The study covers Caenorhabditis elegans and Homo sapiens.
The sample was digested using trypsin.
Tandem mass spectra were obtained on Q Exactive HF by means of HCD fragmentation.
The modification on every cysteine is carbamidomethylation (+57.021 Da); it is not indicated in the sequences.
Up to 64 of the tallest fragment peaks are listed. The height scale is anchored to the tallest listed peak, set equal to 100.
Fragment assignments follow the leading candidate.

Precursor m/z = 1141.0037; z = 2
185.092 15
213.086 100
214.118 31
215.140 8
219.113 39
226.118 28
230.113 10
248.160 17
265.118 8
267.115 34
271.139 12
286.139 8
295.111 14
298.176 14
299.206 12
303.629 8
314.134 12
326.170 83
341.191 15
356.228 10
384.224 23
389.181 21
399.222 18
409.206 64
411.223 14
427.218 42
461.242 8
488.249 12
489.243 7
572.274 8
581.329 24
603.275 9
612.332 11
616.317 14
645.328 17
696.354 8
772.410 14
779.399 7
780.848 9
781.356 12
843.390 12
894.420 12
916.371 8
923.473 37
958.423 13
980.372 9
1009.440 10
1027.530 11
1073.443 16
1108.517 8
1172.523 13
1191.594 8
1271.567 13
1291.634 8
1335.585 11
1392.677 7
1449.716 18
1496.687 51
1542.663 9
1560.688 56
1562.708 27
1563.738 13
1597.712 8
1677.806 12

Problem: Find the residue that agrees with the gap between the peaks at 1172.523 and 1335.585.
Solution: The residue matching the gap of 163.062 is tyrosine (Y), residue mass 163.063.

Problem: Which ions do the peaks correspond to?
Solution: 248.16 -> y2 | 267.12 -> a2 | 286.14 -> int(DGL) | 295.11 -> b2 | 326.17 -> int(PDL) | 389.18 -> int(PQY) | 411.22 -> y3 | 427.22 -> int(PDLT) | 488.25 -> int(PQYV) | 581.33 -> y5 | 603.28 -> int(PQYVD) | 696.35 -> y6 | 780.85 -> y13^2 | 781.36 -> y13^2 iso1 | 843.39 -> y7 | 894.42 -> y8-CH4SO | 958.42 -> y8 | 1009.44 -> y9-CH4SO | 1073.44 -> y9 | 1108.52 -> y10-CH4SO | 1172.52 -> y10 | 1335.59 -> y11 | 1496.69 -> y13-CH4SO | 1542.66 -> y13-H2O | 1560.69 -> y13

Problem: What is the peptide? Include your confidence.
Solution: YMPDLTPQYVDDM[+15.9949]DGLYTK - secure

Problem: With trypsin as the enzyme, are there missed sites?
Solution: No.

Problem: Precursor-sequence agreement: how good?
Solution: Theoretical m/z = 1141.0056, thus error = -1.7 ppm.